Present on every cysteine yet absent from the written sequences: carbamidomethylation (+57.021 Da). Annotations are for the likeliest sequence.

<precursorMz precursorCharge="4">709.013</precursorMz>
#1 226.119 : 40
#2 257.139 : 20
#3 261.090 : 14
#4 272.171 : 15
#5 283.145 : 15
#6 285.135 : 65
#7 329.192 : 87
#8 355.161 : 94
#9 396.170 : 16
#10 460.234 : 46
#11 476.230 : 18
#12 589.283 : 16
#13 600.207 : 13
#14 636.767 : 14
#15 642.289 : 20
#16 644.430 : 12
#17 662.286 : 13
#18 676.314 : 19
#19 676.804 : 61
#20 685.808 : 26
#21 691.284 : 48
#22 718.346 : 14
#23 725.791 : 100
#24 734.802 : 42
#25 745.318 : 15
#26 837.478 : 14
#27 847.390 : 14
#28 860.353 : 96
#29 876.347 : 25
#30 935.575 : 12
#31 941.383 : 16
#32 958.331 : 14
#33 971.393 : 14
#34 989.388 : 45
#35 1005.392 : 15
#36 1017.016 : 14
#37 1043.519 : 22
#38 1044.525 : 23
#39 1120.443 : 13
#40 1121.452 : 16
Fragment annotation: 272.171: y2, 329.192: y3, 460.234: y4, 589.283: y5, 676.314: y6, 958.331: y8, 285.135: b2, 691.284: b13 2+, 734.802: b14 2+, 745.318: y7-H3PO4, 860.353: y8-H3PO4, 989.388: y9-H3PO4, 1120.443: y10-H3PO4, 396.170: b3-H2O, 642.289: b13-H3PO4 2+, 685.808: b14-H3PO4 2+, 725.791: b14-H2O 2+, 257.139: a2, 261.090: int(ME), 1121.452: y10-H3PO4 M+1
Best hit: HFESTGRAS[+79.9663]AEGASM[+15.9949]MEDS[+79.9663]SEMGPR, probability 40%; alternatively HFES[+79.9663]TGRASAEGASM[+15.9949]MEDS[+79.9663]SEMGPR, probability 30%; alternatively HFEST[+79.9663]GRASAEGASM[+15.9949]MEDS[+79.9663]SEMGPR, probability 10%; alternatively HFESTGRAS[+79.9663]AEGASMM[+15.9949]EDS[+79.9663]SEMGPR, probability 10%
The peaks do not settle the modification site.

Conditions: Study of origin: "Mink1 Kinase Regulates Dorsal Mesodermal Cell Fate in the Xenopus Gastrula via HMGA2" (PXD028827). The sample originates from Xenopus tropicalis. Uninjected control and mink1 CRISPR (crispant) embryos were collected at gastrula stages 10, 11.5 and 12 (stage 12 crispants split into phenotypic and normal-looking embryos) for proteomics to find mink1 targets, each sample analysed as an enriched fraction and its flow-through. Sample conditions: material: whole embryo lysate, soluble fraction; genotype: mink1 crispant; treatment: Cas9 with mink1 sgRNA injection; time: stage 12. Analysis was carried out on LTQ Orbitrap Elite.